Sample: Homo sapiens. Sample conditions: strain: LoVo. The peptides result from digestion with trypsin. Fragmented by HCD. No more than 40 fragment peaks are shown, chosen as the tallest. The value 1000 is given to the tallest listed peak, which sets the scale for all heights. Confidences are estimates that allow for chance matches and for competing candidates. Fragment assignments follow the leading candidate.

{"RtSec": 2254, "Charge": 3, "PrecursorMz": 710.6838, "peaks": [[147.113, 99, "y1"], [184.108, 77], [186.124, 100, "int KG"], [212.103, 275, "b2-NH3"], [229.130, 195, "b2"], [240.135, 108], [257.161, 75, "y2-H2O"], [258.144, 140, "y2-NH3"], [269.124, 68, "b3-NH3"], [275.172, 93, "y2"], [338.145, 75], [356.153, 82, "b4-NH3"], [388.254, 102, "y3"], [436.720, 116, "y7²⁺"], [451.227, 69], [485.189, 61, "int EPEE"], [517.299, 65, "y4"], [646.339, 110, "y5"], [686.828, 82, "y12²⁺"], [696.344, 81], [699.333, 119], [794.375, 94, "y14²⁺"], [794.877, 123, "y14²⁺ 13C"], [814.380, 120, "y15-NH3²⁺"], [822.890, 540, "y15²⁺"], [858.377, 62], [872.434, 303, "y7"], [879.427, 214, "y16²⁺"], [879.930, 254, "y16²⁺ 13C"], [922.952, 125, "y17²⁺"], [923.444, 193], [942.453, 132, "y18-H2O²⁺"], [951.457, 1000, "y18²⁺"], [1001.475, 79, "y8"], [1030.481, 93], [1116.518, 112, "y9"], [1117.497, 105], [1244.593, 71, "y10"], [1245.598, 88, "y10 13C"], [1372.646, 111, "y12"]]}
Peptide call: [Carbamyl]-GKGSLGSQGAKDEPEEELQK - 99%
Theoretical neutral mass: 2129.0237 Da
Protein's organism: Homo sapiens
Observed mass: 2129.030 Da